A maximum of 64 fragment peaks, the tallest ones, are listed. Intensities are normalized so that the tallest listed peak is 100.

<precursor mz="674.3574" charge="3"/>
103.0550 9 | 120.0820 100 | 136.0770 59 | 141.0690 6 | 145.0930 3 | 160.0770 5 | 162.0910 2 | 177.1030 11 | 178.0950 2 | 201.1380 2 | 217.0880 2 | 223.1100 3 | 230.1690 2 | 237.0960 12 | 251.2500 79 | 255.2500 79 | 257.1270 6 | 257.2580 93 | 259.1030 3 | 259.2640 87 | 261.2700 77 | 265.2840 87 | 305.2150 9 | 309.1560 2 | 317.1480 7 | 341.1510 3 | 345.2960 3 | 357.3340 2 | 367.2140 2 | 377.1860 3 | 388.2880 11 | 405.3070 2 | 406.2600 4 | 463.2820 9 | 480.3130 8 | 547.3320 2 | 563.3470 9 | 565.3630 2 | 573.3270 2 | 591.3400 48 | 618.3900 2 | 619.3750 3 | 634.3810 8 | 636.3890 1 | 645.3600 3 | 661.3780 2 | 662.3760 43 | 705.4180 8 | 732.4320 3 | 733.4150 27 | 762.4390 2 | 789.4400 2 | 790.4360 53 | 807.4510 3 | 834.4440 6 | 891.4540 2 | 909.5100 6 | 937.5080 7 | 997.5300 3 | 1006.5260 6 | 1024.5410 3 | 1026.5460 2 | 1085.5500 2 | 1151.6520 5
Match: [+304.2071]-TGQASGSLYTDANK[+304.2071]
Probability correct: 90%
Also possible: none close
Modified residues: a TMTpro tag on the N-terminus and a TMTpro tag on K14
Elemental formula: C74[13C]14H143N19[15N]4O30
Monoisotopic mass: 2020.0722 Da
Backbone bonds with an ion: 5 of 13
Protein match: Cytochrome c-like (LOC107977792, A0A9J7JAD5)
Residues: 41-54
Organism: Cricetulus griseus
Precursor neutral mass: 2020.050 Da
Stretches of unproven order: S5-A12, N13-K14
Peak annotations:
| m/z | ion |
|---|---|
| 565.3630 | y2 +NK[+304.2071] |
| 406.2600 | b1 +[+304.2071]-T |
| 463.2820 | b2 +G |
| 591.3400 | b3 +Q |
| 662.3760 | b4 +A |
| 618.3900 | y3-H2O |
| 619.3750 | y3-NH3 |
| 733.4150 | y4-H2O |
| 367.2140 | y4-H2O 2+ |
| 997.5300 | y6-H2O |
| 573.3270 | b3-H2O |
| 563.3470 | a3 |
| 634.3810 | a4 |
| 136.0770 | Y immonium |
| 305.2150 | cleaved tag |

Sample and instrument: The analysed material came from Cricetulus griseus. Protein digestion was performed with trypsin. MS/MS acquired on timsTOF Pro.